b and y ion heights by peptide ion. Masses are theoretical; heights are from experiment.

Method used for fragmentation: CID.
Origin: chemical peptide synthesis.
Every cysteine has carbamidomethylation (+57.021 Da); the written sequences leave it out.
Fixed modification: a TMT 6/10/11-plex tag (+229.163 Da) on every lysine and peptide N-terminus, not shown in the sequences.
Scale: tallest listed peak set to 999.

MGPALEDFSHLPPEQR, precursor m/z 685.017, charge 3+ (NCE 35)
303.178;80 (y2)
313.666;10 (y5^2)
361.211;10 (b1)
432.220;10 (y3)
438.738;30 (y7^2)
482.254;20 (y8^2)
515.285;10 (b3)
529.273;50 (y4)
555.788;40 (y9^2)
586.322;70 (b4)
613.302;70 (y10^2)
626.326;999 (y5)
657.821;350 (b10^2)
699.406;60 (b5)
714.363;350 (b11^2)
734.365;10 (y12^2)
739.410;160 (y6)
762.890;10 (b12^2)
769.884;20 (y13^2)
811.416;10 (b13^2)
818.410;10 (y14^2)
828.449;80 (b6)
846.921;10 (y15^2)
876.469;160 (y7)
939.966;50 (b15^2)
943.476;120 (b7)
963.501;40 (y8)
1090.544;60 (b8)
1177.576;120 (b9)
1427.719;30 (b11)

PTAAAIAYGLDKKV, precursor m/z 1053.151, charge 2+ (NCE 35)
428.271;90 (b2)
475.344;30 (y2)
499.308;150 (b3)
570.345;300 (b4)
640.903;30 (y7^2)
641.382;500 (b5)
676.421;50 (y8^2)
732.963;40 (y9^2)
754.466;460 (b6)
768.482;30 (y10^2)
804.000;40 (y11^2)
815.982;30 (b12^2)
825.503;440 (b7)
832.602;999 (y3)
839.519;50 (y12^2)
890.043;20 (y13^2)
947.629;160 (y4)
988.567;260 (b8)
994.611;490 (b13^2)
1060.713;40 (y5)
1117.734;400 (y6)
1158.672;60 (b10)
1273.699;559 (b11)
1280.798;360 (y7)
1351.835;460 (y8)
1464.919;170 (y9)
1535.956;160 (y10)
1606.993;120 (y11)
1630.957;20 (b12)
1678.030;40 (y12)
1779.078;10 (y13)

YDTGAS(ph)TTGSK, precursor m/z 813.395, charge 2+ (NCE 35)
361.716;24 (y5^2)
376.276;385 (y1)
393.234;156 (b1)
445.215;24 (y6^2)
463.308;96 (y2)
480.734;24 (y7^2)
508.260;999 (b2)
509.244;241 (y8^2)
520.329;229 (y3)
559.768;48 (y9^2)
609.308;253 (b3)
617.282;60 (y10^2)
621.377;301 (y4)
666.330;289 (b4)
722.425;650 (y5)
737.367;373 (b5)
889.423;181 (y6)
904.365;60 (b6)
960.460;60 (y7)
1005.413;36 (b7)
1017.482;120 (y8)
1106.460;60 (b8)
1118.529;457 (y9)
1163.482;24 (b9)
1233.556;120 (y10)
1250.514;96 (b10)

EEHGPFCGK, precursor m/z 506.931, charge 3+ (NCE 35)
188.642;10 (y1^2)
217.152;130 (y2^2)
297.168;70 (y3^2)
313.161;210 (b3^2)
341.672;220 (b4^2)
359.213;150 (b1)
370.702;90 (y4^2)
376.276;290 (y1)
390.198;220 (b5^2)
419.228;360 (y5^2)
433.297;929 (y2)
447.739;819 (y6^2)
463.732;360 (b6^2)
488.255;440 (b2)
516.268;60 (y7^2)
543.747;280 (b7^2)
572.258;140 (b8^2)
580.790;80 (y8^2)
593.328;929 (y3)
625.314;999 (b3)
682.336;939 (b4)
740.396;310 (y4)
837.449;90 (y5)
894.471;60 (y6)
926.457;40 (b6)